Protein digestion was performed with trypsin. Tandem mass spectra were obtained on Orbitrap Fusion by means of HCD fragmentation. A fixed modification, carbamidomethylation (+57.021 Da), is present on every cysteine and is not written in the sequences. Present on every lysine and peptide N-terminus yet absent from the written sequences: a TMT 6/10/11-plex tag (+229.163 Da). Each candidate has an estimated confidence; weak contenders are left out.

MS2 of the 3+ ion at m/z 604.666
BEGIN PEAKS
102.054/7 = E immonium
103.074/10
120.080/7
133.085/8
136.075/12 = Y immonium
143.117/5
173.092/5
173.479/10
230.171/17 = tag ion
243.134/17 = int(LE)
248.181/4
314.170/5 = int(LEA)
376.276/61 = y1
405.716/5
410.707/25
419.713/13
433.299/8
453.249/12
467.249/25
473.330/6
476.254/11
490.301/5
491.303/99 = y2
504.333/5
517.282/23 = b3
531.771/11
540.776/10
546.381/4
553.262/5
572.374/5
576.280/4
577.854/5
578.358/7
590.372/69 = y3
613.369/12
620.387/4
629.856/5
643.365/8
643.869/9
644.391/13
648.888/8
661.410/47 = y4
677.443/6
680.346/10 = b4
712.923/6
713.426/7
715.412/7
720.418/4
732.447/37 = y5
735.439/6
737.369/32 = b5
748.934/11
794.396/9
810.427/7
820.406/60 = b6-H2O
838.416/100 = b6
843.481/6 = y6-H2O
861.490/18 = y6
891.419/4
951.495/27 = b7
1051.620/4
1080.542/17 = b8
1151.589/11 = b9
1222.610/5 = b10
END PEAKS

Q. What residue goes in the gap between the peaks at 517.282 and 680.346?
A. For a gap of 163.064, the match is tyrosine (Y), with residue mass 163.063.

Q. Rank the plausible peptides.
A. TADYGTLEAAVDK, probability 99%

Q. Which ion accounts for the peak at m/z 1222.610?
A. The ion b10 gives the peak at m/z 1222.610; it corresponds to the first 10 residues (TADYGTLEAA), charge 1+.